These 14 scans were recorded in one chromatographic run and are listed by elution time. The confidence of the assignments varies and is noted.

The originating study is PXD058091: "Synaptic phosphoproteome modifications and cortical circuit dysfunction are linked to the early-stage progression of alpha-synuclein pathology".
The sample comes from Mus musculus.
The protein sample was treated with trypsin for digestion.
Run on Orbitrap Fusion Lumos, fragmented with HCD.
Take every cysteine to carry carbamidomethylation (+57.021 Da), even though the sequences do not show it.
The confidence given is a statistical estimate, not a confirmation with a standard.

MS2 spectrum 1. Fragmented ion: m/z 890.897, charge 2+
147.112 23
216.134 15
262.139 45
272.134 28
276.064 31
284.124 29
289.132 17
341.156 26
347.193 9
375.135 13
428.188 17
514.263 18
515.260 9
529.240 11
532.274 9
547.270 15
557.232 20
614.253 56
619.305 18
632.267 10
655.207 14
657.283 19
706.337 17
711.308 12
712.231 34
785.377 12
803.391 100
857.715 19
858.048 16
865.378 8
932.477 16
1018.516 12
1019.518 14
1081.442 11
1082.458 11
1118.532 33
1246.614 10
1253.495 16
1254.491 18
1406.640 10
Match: DCVCKGEEGAKAEAEK [0.99]
Peak assignments:
147.11 → y1
276.06 → b2
347.19 → y3
375.14 → b3
547.27 → y5
932.48 → y9
1118.53 → y11
1246.61 → y12
1406.64 → y13

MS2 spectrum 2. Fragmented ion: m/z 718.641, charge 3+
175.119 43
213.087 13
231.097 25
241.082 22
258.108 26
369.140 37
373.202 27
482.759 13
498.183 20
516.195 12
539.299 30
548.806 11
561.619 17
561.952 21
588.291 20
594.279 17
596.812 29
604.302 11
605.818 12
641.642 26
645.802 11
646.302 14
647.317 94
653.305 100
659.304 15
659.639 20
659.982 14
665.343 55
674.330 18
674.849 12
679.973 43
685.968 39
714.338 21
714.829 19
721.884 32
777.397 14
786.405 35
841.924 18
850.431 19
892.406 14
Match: EEQELHDIHS[+79.9663]TRS[+79.9663]KER [0.50] / EEQELHDIHS[+79.9663]T[+79.9663]RSKER [0.20] / EEQELHDIHST[+79.9663]RS[+79.9663]KER [0.15]
The fragments leave the site open.
Peak assignments (best match):
175.12 → y1
231.10 → a2
241.08 → b2-H2O
369.14 → b3-H2O
498.18 → b4-H2O
516.20 → b4
588.29 → y9-H3PO4^2
645.80 → y10-H3PO4^2
646.30 → y10-H3PO4^2 M+1
685.97 → prec-H3PO4^3
714.34 → y11-H3PO4^2

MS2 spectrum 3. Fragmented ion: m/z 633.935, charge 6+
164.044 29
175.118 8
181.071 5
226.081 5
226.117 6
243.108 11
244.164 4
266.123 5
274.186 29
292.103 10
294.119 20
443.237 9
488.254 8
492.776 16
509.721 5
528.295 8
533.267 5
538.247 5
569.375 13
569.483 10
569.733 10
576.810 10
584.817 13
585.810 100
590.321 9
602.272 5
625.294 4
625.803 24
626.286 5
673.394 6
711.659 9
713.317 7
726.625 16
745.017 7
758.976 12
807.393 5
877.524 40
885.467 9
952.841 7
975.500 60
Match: NQPQLCAGHTCGLSPPDDCEHPHDHMHHGSDVR [0.90]
Peak assignments:
175.12 → y1
226.08 → b2-NH3
243.11 → b2
274.19 → y2
533.27 → y5
538.25 → y9^2
726.63 → y18^3
758.98 → y19^3
807.39 → y7

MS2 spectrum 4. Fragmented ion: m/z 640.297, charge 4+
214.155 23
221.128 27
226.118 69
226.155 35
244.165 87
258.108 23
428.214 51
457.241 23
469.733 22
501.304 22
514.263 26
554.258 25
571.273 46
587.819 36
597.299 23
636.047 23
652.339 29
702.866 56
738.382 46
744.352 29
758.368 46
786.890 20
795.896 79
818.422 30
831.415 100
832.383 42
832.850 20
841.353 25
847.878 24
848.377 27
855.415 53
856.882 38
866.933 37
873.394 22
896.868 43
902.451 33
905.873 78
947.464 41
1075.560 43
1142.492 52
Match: QLTFT[+79.9663]AEDSGKESKTPPAEGQEK [0.20] / QLT[+79.9663]FTAEDSGKESKTPPAEGQEK [0.15] / QLTFTAEDSGKESKT[+79.9663]PPAEGQEK [0.15]
The fragments leave the site open.
Peak assignments (best match):
214.16 → a2
428.21 → y8^2
469.73 → y9-H2O^2
636.05 → prec-NH3^4
758.37 → y7
786.89 → y15^2
855.42 → y8

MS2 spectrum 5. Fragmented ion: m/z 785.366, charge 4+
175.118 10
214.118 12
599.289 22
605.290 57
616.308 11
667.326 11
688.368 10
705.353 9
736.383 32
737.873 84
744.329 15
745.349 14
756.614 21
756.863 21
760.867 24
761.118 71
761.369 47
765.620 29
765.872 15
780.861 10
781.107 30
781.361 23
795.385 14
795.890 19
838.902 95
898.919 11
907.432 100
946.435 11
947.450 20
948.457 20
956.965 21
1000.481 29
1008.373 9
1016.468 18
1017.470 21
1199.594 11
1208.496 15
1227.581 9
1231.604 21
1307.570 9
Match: GS[+79.9663]ESGRSTPSLSVHSDSRPPSSTYQQAPR [0.30] / GSES[+79.9663]GRSTPSLSVHSDSRPPSSTYQQAPR [0.25] / GSESGRS[+79.9663]TPSLSVHSDSRPPSSTYQQAPR [0.20] / GSESGRST[+79.9663]PSLSVHSDSRPPSSTYQQAPR [0.15]
The fragments leave the site open.
Peak assignments (best match):
175.12 → y1
605.29 → y16^3
616.31 → y11^2
667.33 → y18^3
737.87 → y13^2
744.33 → b8-H3PO4
760.87 → prec-H3PO4^4
761.12 → prec-H3PO4^4 M+1
761.37 → prec-H3PO4^4 M+2
780.86 → prec-H2O^4
781.11 → prec-NH3^4
781.36 → prec-NH3^4 M+1
795.39 → y14^2
795.89 → y14^2 M+1
838.90 → y15^2
898.92 → y16-NH3^2
907.43 → y16^2
948.46 → y17-NH3^2
956.97 → y17^2
1000.48 → y18^2
1008.37 → b10-H2O
1199.59 → y22^2
1208.50 → b12-H2O
1231.60 → y11
1307.57 → b13-H2O

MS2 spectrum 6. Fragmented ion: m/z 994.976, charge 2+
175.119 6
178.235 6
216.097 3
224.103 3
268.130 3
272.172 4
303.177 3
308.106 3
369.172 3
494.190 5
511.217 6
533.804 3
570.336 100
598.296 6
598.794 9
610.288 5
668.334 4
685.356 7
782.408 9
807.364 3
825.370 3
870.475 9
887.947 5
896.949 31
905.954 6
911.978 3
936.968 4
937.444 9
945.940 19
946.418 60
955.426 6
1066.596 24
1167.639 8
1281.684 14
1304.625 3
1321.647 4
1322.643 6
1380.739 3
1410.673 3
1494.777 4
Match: S[+79.9663]PTENVNTPVGKDPGLAGR [0.95]
Peak assignments:
175.12 → y1
216.10 → internal NT
268.13 → b3-H3PO4
303.18 → y3
511.22 → b5-H3PO4
533.80 → y11^2
570.34 → y6
610.29 → b6-H3PO4
668.33 → y7-NH3
685.36 → y7
825.37 → b8-H3PO4
870.48 → y9
1066.60 → y11
1167.64 → y12
1281.68 → y13
1321.65 → b13-H3PO4
1322.64 → b13-H3PO4 M+1
1380.74 → y14
1494.78 → y15

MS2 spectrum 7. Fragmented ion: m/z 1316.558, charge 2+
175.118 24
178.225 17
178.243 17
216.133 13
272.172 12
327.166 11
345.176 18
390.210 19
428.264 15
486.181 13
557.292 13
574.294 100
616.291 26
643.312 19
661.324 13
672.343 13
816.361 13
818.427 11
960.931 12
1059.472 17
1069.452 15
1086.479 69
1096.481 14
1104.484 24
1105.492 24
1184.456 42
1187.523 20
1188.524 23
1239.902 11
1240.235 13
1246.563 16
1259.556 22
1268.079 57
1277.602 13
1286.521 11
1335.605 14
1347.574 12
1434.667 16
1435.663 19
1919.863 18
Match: SKEPSSPGTDDVFTPGSSDS[+79.9663]PSSQR [0.45] / SKEPSSPGTDDVFTPGSS[+79.9663]DSPSSQR [0.30] / SKEPSSPGTDDVFTPGS[+79.9663]SDSPSSQR [0.15]
The fragments leave the site open.
Peak assignments (best match):
175.12 → y1
216.13 → b2
327.17 → b3-H2O
345.18 → b3
390.21 → y3
486.18 → internal PGTDD
574.29 → y5
616.29 → b6
643.31 → y6-H3PO4
1086.48 → y11-H3PO4
1184.46 → y11
1187.52 → y12-H3PO4
1188.52 → y12-H3PO4 M+1

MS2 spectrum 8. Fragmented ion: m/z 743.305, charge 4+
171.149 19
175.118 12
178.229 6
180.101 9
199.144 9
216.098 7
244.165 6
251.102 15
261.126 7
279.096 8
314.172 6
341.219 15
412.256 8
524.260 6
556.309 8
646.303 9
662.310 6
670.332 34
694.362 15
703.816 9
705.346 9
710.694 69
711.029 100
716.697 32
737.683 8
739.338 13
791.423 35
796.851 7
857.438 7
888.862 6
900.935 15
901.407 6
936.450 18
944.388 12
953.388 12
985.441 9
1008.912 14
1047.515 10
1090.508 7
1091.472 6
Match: VVDYSQFQES[+79.9663]DDADEDYGRDSGPPAK [0.75] / VVDY[+79.9663]SQFQESDDADEDYGRDSGPPAK [0.05] / VVDYS[+79.9663]QFQESDDADEDYGRDSGPPAK [0.05]
The fragments leave the site open.
Peak assignments (best match):
171.15 → a2
199.14 → b2
314.17 → b3
412.26 → y4
524.26 → y10^2
556.31 → y6
646.30 → y12^2
703.82 → y13^2
739.34 → y14^2
796.85 → y15^2
888.86 → y17-H3PO4^2
953.39 → y18-H3PO4^2
1047.52 → y10

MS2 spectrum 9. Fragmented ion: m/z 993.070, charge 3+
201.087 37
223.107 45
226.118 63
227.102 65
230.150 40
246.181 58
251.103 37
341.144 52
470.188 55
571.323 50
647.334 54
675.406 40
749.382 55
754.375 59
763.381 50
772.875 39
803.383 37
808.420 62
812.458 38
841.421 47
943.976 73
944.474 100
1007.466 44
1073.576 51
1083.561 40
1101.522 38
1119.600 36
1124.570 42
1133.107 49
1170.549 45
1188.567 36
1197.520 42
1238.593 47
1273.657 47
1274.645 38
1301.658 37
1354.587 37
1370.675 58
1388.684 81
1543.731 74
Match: YSDTTDS[+79.9663]DPENEPFDEDQHSQITKV [0.25] / YSDTT[+79.9663]DSDPENEPFDEDQHSQITKV [0.15] / YSDT[+79.9663]TDSDPENEPFDEDQHSQITKV [0.15]
The fragments leave the site open.
Peak assignments (best match):
223.11 → a2
246.18 → y2
251.10 → b2
675.41 → y6
763.38 → y13-H2O^2
812.46 → y7
1543.73 → y13

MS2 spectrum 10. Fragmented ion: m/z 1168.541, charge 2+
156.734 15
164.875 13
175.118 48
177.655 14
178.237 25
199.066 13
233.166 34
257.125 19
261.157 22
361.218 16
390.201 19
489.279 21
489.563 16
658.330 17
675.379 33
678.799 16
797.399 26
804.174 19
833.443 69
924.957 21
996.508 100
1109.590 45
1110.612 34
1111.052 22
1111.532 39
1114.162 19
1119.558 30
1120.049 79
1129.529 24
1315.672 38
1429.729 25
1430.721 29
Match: FIEAGQYNS[+79.9663]HLYGTSVQSVR [0.98]
Peak assignments:
175.12 → y1
233.17 → a2
257.13 → internal AGQ
261.16 → b2
361.22 → y3
390.20 → b3
489.28 → y4
675.38 → y6
833.44 → y8
924.96 → y17-H3PO4^2
996.51 → y9
1109.59 → y10
1315.67 → y12-H3PO4

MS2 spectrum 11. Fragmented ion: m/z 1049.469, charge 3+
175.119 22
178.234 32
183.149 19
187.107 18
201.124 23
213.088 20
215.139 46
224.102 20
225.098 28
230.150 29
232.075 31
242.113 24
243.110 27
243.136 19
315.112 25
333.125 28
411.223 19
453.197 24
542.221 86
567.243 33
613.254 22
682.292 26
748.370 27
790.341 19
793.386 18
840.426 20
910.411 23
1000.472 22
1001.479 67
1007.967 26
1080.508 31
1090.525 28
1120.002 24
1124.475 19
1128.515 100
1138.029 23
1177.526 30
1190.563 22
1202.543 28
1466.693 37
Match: ACTLTVFPPEENPGS[+79.9663]PSRESPLSAPSDHS [0.85]
Peak assignments:
225.10 → y2-H2O
232.08 → b2
243.11 → y2
315.11 → b3-H2O
333.13 → b3
453.20 → internal PPEE
542.22 → y5
567.24 → internal PPEEN
613.25 → y6
682.29 → y7-H2O
793.39 → b7
910.41 → y9
1128.52 → y22-H3PO4^2
1466.69 → y14

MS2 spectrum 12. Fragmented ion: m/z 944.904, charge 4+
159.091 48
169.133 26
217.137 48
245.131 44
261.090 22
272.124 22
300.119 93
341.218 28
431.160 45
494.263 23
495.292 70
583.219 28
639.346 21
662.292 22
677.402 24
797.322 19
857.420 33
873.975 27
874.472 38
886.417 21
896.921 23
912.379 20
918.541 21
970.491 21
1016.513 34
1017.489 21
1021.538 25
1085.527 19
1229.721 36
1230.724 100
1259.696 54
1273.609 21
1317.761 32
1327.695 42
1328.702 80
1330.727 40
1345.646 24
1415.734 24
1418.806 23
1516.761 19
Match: none found

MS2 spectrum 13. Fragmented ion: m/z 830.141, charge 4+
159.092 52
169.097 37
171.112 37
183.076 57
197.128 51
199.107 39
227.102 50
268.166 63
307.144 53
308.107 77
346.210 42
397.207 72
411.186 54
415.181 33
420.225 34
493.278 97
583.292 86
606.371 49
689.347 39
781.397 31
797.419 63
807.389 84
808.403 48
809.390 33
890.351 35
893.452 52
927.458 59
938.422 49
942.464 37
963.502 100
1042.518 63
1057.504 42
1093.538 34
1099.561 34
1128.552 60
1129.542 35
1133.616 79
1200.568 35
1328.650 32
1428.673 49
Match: [+42.0106]-SALT[+79.9663]PPTDMPTPTTDKITQAAMETIYLCK [0.70] / [+42.0106]-S[+79.9663]ALTPPTDMPTPTTDKITQAAMETIYLCK [0.15]
The fragments leave the site open.
Peak assignments (best match):
183.08 → b2-H2O
307.14 → y2
397.21 → b4-H3PO4
411.19 → internal PPTD
415.18 → internal PTTD
420.23 → y3
583.29 → y4
797.42 → y6
807.39 → b8-H3PO4
938.42 → b9-H3PO4
1042.52 → y18^2
1057.50 → y8
1128.55 → y9
1428.67 → y12

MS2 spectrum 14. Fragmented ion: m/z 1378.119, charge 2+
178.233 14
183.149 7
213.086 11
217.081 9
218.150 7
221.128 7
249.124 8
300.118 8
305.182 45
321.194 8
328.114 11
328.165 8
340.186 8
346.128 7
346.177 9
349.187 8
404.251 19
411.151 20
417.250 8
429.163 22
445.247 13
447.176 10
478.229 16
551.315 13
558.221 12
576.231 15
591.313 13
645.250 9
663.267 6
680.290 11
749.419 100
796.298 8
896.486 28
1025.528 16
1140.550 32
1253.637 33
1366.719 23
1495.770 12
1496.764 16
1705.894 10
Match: ESETFSDSS[+79.9663]PIEIIDEFPTFVSAK [0.75] / ESETFSDS[+79.9663]SPIEIIDEFPTFVSAK [0.20]
The fragments leave the site open.
Peak assignments (best match):
217.08 → b2
218.15 → y2
221.13 → internal TF-CO
249.12 → internal TF
305.18 → y3
328.11 → b3-H2O
328.17 → internal FPT-H2O
340.19 → internal PIE
346.13 → b3
346.18 → internal FPT
404.25 → y4
429.16 → b4-H2O
445.25 → internal PTFV
447.18 → b4
551.32 → y5
576.23 → b5-H2O
663.27 → b6-H2O
749.42 → y7
796.30 → b7
896.49 → y8
1025.53 → y9
1140.55 → y10
1253.64 → y11
1366.72 → y12
1495.77 → y13
1496.76 → y13 M+1
1705.89 → y15